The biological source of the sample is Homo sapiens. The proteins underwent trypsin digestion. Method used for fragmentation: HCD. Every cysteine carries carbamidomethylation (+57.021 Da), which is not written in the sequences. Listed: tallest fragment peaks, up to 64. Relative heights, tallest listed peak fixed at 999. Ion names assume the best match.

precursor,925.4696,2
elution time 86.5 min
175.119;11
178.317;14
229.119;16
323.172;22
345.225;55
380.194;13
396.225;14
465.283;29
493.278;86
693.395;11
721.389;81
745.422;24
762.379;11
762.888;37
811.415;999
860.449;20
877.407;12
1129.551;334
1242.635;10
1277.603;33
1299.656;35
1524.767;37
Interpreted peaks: 175.119 y1; 229.119 b2; 323.172 internal PPQ; 345.225 y3; 380.194 internal PPQG; 396.225 internal PQGI; 493.278 internal PPQGI; 693.395 a7; 721.389 b7; 745.422 y7; 762.888 y15^2; 811.415 y16^2; 860.449 y8; 1129.551 y11; 1242.635 y12; 1277.603 b13; 1299.656 y13; 1524.767 y15
Suggested sequence: VEPPQGIPGDDTALN[Deamidated]GIR
Assignment confidence: very strong
Chemical formula: C79H128N22O29
Theoretical neutral mass: 1848.9218 Da
Mass error: +1.6 ppm
Share of listed intensity explained: 97%
Protein: Vitelline membrane outer layer protein 1 homolog (VMO1, Q7Z5L0)
Residues: 66-83
Organism: Homo sapiens
Residues the ladder does not order: V1-E2, P4-Q5, P8-D10, T12-A13, L14-N15, G16-I17